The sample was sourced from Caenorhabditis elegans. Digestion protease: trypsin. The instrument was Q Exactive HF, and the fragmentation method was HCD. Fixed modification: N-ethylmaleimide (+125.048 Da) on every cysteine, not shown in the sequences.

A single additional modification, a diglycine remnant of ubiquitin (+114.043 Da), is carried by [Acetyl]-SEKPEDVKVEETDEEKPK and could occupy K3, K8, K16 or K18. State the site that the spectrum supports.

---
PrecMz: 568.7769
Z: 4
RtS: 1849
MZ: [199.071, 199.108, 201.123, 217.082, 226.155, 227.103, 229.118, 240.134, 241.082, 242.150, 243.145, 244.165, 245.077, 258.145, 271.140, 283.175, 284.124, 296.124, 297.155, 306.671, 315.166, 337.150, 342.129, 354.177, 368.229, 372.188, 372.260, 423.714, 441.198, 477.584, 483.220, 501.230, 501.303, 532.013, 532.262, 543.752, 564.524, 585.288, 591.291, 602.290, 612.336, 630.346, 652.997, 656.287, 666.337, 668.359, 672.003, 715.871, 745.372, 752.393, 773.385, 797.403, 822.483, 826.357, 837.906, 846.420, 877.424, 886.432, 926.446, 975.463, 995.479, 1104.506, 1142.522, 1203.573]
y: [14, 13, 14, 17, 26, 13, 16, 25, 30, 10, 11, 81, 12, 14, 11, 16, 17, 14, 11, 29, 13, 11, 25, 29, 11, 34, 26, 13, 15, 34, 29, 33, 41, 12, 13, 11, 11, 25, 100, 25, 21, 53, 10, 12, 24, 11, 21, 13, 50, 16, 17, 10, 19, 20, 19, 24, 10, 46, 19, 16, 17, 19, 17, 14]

Ion(s) y12 3+ at 477.584, b3 at 501.230 and y15 3+ at 591.291: match for K3, no match for K8. Localization to K3 is in line with y15 3+ at 591.291, y5 at 630.346 and y6 at 745.372; localization to K16 is not. On the basis of y2 at 244.165, y15 3+ at 591.291 and y5 at 630.346, the site that fits is K3, not K18. The modification is placed on K3, which gives [Acetyl]-SEK[GG]PEDVKVEETDEEKPK.

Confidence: 99%
Matched peaks:
y15 3+: 591.291
y2: 244.165
y5: 630.346
y6: 745.372
y15 2+: 886.432
y4: 501.303
internal EK[GG]: 372.188
y12 3+: 477.584
b3: 501.230
b2-H2O: 241.082
y5-H2O 2+: 306.671
internal EK[GG]-H2O: 354.177
b3-H2O: 483.220
y3: 372.260
y2-H2O: 226.155
internal PED: 342.129
y10 2+: 602.290
internal EK-H2O: 240.134
y7: 846.420
y11 2+: 666.337
y16 3+: 672.003
y5-H2O: 612.336
y14 2+: 837.906
y9: 1104.506
internal TD: 217.082
y13 2+: 773.385
y8: 975.463
internal VE: 229.118
internal PEDV: 441.198
internal EK: 258.145
internal TD-H2O: 199.071
internal VE-CO: 201.123
y10: 1203.573
internal PE-CO: 199.108
y7 2+: 423.714
y12 2+: 715.871
internal PE: 227.103
internal ED: 245.077
internal PEDVKV: 668.359
y9-H2O 2+: 543.752
precursor-NH3 4+: 564.524
y15-H2O 2+: 877.424
y4-H2O 2+: 242.150